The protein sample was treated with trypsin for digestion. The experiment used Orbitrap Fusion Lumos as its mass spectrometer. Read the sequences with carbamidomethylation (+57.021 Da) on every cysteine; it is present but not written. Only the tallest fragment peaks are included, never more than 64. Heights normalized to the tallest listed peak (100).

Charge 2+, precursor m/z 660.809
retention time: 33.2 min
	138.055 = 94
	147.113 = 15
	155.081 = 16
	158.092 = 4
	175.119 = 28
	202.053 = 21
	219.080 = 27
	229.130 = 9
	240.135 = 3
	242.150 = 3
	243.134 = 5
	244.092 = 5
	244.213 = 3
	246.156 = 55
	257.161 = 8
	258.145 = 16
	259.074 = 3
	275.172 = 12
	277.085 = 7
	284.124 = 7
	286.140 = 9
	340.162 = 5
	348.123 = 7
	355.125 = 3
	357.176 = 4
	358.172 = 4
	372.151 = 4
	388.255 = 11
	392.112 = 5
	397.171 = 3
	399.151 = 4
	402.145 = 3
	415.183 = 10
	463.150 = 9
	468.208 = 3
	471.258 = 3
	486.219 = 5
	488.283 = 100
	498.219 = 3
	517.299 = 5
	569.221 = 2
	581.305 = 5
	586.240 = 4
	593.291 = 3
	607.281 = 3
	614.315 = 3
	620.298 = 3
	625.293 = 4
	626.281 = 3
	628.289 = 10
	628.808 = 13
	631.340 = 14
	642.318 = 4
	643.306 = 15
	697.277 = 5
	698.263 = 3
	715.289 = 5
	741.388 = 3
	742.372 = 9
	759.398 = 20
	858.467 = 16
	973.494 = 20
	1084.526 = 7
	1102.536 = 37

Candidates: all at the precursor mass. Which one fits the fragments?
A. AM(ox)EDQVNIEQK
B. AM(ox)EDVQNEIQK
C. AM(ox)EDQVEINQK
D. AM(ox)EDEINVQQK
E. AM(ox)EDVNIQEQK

B - AM(ox)EDVQNEIQK.

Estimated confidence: near certain
Identified fragments:
y_1 147.113
b_2-CH4SO 155.081
b_2 219.080
y_2-H2O 257.161
y_2-NH3 258.145
y_2 275.172
b_3-CH4SO 284.124
b_3 348.123
NEI internal 357.176
QNE internal 372.151
y_3 388.255
M(ox)ED internal 392.112
b_4-CH4SO 399.151
b_4 463.150
b_5-CH4SO 498.219
y_4 517.299
y_10-CH4SO++ 593.291
y_5-NH3 614.315
y_10++ 625.293
b_6-CH4SO 626.281
p-CH4SO++ 628.808
y_5 631.340
y_6-H2O 741.388
y_6-NH3 742.372
y_6 759.398
y_7 858.467
y_8 973.494
y_9-H2O 1084.526
y_9 1102.536